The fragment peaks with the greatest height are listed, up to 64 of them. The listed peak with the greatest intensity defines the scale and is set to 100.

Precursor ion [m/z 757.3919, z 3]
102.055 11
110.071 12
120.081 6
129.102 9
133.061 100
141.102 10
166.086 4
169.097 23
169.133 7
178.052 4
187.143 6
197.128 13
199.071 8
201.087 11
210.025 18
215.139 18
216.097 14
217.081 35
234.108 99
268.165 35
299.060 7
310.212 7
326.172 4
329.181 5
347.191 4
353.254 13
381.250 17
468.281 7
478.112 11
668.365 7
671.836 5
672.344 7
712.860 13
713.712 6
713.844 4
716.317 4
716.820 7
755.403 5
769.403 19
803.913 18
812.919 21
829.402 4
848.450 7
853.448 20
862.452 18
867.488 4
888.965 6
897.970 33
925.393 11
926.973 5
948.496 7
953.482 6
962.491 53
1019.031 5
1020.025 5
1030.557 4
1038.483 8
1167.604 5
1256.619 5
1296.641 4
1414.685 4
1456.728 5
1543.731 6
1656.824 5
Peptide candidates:
* APVISAEKAYHEQLSVAEITN | 99%
Modifications: none | Chemical formula: C100H160N26O34 | Intensity explained: 78% | Bonds covered: 16 of 20 | Peptide ends: one end was not made by the enzyme | Order not shown by the fragments: A1-P2, A6-E7, K8-A9, E12-Q13
Fragment assignments: y1 (133.061), y2 (234.108), y3 (347.191), b2 (169.097), b3 (268.165), b4 (381.250), b5 (468.281), b7 (668.365), b9 (867.488), b10 (1030.557), b11 (1167.604), b13 2+ (712.860), b14 2+ (769.403), b15 2+ (812.919), b16 2+ (862.452), b17 2+ (897.970), b18 2+ (962.491), b19 2+ (1019.031), y2-H2O (216.097), y2-NH3 (217.081), y3-H2O (329.181), b15-H2O 2+ (803.913), b16-H2O 2+ (853.448), b17-H2O 2+ (888.965), b18-H2O 2+ (953.482), a2 (141.102), a4 (353.254), int(PV-CO) (169.133), int(IT-CO) (187.143), int(PV) (197.128), int(AE) (201.087), int(IT) (215.139), int(PVI) (310.212), imm. E (102.055), imm. H (110.071)

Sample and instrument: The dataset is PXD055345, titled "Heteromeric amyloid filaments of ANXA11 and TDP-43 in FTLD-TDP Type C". The specimen is from Homo sapiens. The sample: material: prefrontal cortex, sarkosyl-insoluble filament extract; clinical group: FTLD-TDP type C; extract: sarkosyl-insoluble, chymotrypsin digest; fraction: 4. Protease for the digest: chymotrypsin. MS instrument: Q Exactive Plus | fragmentation: HCD.